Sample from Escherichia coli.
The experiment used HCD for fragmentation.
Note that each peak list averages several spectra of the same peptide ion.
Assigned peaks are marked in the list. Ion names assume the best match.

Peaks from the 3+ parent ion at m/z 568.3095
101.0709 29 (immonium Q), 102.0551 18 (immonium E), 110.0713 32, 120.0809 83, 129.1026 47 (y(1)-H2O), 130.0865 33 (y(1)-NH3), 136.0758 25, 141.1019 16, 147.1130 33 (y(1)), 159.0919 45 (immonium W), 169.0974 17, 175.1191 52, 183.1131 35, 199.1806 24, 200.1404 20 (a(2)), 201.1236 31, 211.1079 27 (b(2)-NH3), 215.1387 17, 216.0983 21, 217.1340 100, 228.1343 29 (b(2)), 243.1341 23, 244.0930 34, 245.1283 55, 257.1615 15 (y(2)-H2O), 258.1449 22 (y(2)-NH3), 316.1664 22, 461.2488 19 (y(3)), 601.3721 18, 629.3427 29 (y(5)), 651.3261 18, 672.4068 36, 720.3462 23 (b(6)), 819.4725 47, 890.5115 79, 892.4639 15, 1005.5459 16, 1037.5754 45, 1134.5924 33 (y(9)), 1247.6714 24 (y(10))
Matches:
  LNEVIELLQPAWQK and a sodium ion in place of a proton (+21.982 Da), position not fixed by the fragments (confidence 99%)
Source protein: Protein YihD (yihD, P0ADP9); Protein positions: 6-19